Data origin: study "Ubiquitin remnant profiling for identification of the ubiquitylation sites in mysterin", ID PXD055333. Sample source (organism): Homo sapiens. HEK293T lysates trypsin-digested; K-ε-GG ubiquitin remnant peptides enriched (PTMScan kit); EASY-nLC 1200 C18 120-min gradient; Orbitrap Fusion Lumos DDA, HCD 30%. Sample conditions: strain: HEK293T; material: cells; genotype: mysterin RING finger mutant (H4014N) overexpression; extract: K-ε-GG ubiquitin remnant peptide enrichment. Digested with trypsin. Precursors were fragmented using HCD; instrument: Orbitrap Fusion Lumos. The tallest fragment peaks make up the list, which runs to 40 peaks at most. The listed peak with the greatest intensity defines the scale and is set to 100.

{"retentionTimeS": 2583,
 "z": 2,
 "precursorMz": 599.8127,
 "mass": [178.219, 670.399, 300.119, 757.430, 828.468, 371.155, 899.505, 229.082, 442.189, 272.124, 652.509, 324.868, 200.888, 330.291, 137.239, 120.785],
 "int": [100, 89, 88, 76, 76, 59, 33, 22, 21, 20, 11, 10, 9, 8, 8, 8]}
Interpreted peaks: y5 = 670.40, y6 +S = 757.43, y7 +A = 828.47, y8 +A = 899.51, b2 +(ac)-AD = 229.08, b3 +A = 300.12, b4 +A = 371.16, b5 +A = 442.19, a3 = 272.12
Best match: (ac)-ADAAASPVGK(gg)R
Conf.: confident, 99%
PTMs: acetylation on the N-terminus and a diglycine remnant of ubiquitin on K10; Elemental formula: C49H83N17O18; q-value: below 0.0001; From protein: Lysine-specific demethylase 3B (KDM3B, Q7LBC6); Protein's organism: Homo sapiens; Residues the ladder does not order: A1-D2, P7-R11